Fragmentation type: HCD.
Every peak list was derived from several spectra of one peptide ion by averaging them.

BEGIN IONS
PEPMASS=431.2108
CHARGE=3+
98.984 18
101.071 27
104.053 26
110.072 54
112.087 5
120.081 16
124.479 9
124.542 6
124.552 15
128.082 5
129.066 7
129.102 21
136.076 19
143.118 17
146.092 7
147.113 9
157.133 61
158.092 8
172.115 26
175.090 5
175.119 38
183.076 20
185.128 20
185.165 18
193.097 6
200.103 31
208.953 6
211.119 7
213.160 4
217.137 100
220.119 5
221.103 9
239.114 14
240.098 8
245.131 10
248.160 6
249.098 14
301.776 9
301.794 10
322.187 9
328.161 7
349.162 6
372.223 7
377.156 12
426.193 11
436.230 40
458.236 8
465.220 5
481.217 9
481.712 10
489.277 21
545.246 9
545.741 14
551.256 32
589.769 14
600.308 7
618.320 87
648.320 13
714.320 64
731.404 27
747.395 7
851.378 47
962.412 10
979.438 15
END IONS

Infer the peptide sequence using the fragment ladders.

The precursor has m/z 431.2108 and charge 3+, which gives a neutral mass of 1290.611 Da.

We read the y series from the C-terminus, starting from water plus a proton (19.018):
y1 175.119: +156.101 = R
y2 322.187: +147.068 = F
y3 436.230: +114.043 = N
y4 551.256: +115.026 = D
y5 714.320: +163.064 = Y
y6 851.378: +137.058 = H
y7 979.438: +128.060 = Q
Beyond the last y ion, up to the whole peptide (MH+): 312.18 = a stretch that the mass alone does not identify

From these steps alone: [gap 312.18]QHYDNFR.

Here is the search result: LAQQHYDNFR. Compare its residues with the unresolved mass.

Gap 312.18 -> LAQ (312.180)
Calculated mass 1290.611 Da; observed 1290.611 Da.

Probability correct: 0.99
Fragment ions:
101.071,imm. Q
110.072,imm. H
112.087,imm. R-NH3
120.081,imm. F
136.076,imm. Y
157.133,a2
158.092,y1-NH3
175.119,y1
185.128,b2
200.103,internal-AQ
322.187,y2
328.161,internal-AQQ
426.193,y6²⁺
436.230,y3
465.220,internal-AQQH
481.217,y7-H2O²⁺
481.712,y7-NH3²⁺
545.246,y8-H2O²⁺
545.741,y8-NH3²⁺
551.256,y4
589.769,y9²⁺
714.320,y5
851.378,y6
962.412,y7-NH3
979.438,y7